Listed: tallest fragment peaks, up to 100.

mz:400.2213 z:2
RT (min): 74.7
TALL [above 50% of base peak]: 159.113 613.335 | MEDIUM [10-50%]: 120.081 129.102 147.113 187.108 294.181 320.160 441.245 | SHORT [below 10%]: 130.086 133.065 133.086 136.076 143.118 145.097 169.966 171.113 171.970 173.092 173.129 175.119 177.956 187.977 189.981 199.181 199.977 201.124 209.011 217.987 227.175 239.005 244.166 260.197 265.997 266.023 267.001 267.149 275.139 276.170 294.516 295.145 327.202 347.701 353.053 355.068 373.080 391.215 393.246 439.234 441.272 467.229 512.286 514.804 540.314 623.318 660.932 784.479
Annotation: {"y1": 147.113, "y2": 294.181, "y4": 512.286, "y5": 613.335, "b2": 187.108, "y1-H2O": 129.102, "y1-NH3": 130.086, "y2-H2O": 276.170, "y6-H2O²⁺": 347.701, "a2": 159.113, "prec-H2O²⁺": 391.215, "int. TA-CO": 145.097, "int. TA": 173.092, "int. VT-CO": 173.129, "int. VT": 201.124, "int. FF-CO": 267.149, "int. FF": 295.145, "int. TAF": 320.160, "int. TAFF": 467.229, "F immonium": 120.081}
Candidates:
1. SVTAFFK | 0.98
Elemental formula: C39H58N8O10 | Calculated mass: 798.4276 Da | Explained intensity: 72% | Bonds covered: 4 of 6 | Protein: Eukaryotic translation initiation factor 4 gamma 1 (EIF4G1, Q04637) | Location: 1581-1587 | Organism: Homo sapiens

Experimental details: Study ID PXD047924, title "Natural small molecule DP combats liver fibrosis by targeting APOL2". The sample analysed here came from Homo sapiens. Peptides were produced with trypsin as the protease. Fragmentation: HCD; instrument: Q Exactive.